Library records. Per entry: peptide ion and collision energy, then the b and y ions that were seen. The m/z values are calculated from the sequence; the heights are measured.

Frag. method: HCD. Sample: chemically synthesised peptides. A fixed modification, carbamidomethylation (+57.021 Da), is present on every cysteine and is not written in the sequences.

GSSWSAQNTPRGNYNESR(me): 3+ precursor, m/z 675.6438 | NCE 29
804.380:100 [y14++]
760.864:36 [y13++]
725.345:20 [y12++]
897.419:19 [y15++]
661.316:13 [y11++]
553.771:9 [y9++]
940.935:9 [y16++]
796.358:6 [y6]
604.294:5 [y10++]
276.167:3 [y2]
145.061:2 [b2]

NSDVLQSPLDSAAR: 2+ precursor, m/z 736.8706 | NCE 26
816.421:100 [y8]
1057.564:80 [y10]
944.480:77 [y9]
729.389:72 [y7]
416.178:54 [b4]
317.109:48 [b3]
202.082:36 [b2]
529.262:22 [b5]
1156.632:12 [y11]
657.320:11 [b6]
404.225:10 [y4]
744.352:8 [b7]
1271.659:7 [y12]
519.252:6 [y5]
175.119:5 [y1]
472.743:4 [y9++]

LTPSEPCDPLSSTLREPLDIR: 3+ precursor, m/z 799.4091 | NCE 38
288.203:100 [y2]
748.925:32 [y13++]
175.119:15 [y1]
934.980:10 [y16++]
613.367:6 [y5]
215.139:4 [b2]
999.502:4 [y17++]
886.454:3 [y15++]
643.857:2 [y11++]
742.409:2 [y6]
1043.018:2 [y18++]
1112.642:2 [y9]
806.439:1 [y14++]

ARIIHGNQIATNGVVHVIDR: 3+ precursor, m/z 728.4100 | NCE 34
445.751:100 [b8++]
502.298:35 [y4]
381.722:34 [b7++]
175.119:30 [y1]
639.357:27 [y5]
738.426:25 [y6]
1180.643:24 [y11]
1109.606:21 [y10]
1008.559:18 [y9]
591.373:17 [b5]
894.516:16 [y8]
673.868:15 [b13++]
762.437:15 [b7]
537.812:14 [b10++]
320.182:13 [y5++]
890.495:13 [b8]
454.314:11 [b4]
403.230:10 [y3]
324.701:9 [b6++]
296.190:5 [b5++]
648.394:5 [b6]
837.494:5 [y7]
228.146:4 [b2]
290.146:4 [y2]
369.716:4 [y6++]
555.307:4 [y10++]
723.402:4 [b14++]
1003.580:4 [b9]
1074.617:4 [b10]
341.230:3 [b3]
645.357:3 [b12++]
1293.727:3 [y12]
447.761:2 [y8++]
504.783:2 [y9++]
588.336:2 [b11++]
590.825:2 [y11++]
1544.866:2 [b15]
647.367:1 [y12++]

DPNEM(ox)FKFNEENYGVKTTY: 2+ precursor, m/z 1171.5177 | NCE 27
1114.004:100 [y18++]
512.271:33 [y4]
1030.457:17 [b17++]
668.361:11 [y6]
1065.478:9 [y17++]
1080.981:9 [b18++]
750.276:8 [b6]
1008.456:8 [y16++]
456.173:7 [b4]
866.351:7 [b14++]
603.208:6 [b5]
915.886:6 [b15++]
945.468:5 [y8]
611.340:4 [y5]
831.425:4 [y7]
943.935:4 [y15++]
1025.440:4 [b8]
1074.510:4 [y9]
327.130:3 [b3]
756.309:3 [b12++]
878.371:3 [b7]
979.933:3 [b16++]
1203.553:3 [y10]
1317.596:3 [y11]
1464.664:3 [y12]
837.841:2 [b13++]
1268.525:2 [b10]
213.087:1 [b2]
283.129:1 [y2]
384.177:1 [y3]
870.417:1 [y14++]

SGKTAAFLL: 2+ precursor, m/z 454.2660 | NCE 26
663.346:100 [b7]
132.102:36 [y1]
776.430:36 [b8]
245.186:20 [y2]
516.278:17 [b6]
332.177:5 [b7++]
445.241:3 [b5]
273.156:2 [b3]
374.203:2 [b4]
388.719:2 [b8++]

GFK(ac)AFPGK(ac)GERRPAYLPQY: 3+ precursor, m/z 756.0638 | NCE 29
946.494:100 [y16++]
837.442:49 [y14++]
910.976:46 [y15++]
1031.547:31 [y17++]
375.203:30 [b3]
930.499:16 [b16++]
407.193:9 [y3]
1043.055:8 [b18++]
205.097:7 [b2]
446.240:7 [b4]
182.081:6 [y1]
917.488:3 [b8]
582.320:2 [y9++]
593.308:2 [b5]
788.915:2 [y13++]
873.957:2 [b15++]
1163.632:2 [y9]

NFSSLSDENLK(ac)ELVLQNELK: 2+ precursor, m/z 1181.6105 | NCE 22
744.425:100 [y6]
1085.620:43 [y9]
631.341:40 [y5]
843.493:35 [y7]
503.282:34 [y4]
1255.726:34 [y10]
1618.796:29 [b14]
956.578:28 [y8]
1107.495:20 [b10]
1277.601:17 [b11]
1813.954:17 [y15]
1519.728:16 [b13]
1051.055:15 [y18++]
260.197:8 [y2]
1406.643:8 [b12]
1726.922:8 [y14]
1007.539:6 [y17++]
1052.016:6 [b18++]
1482.853:6 [y12]
1731.880:6 [b15]
549.267:5 [b5]
1611.895:5 [y13]
147.113:4 [y1]
262.119:4 [b2]
389.239:4 [y3]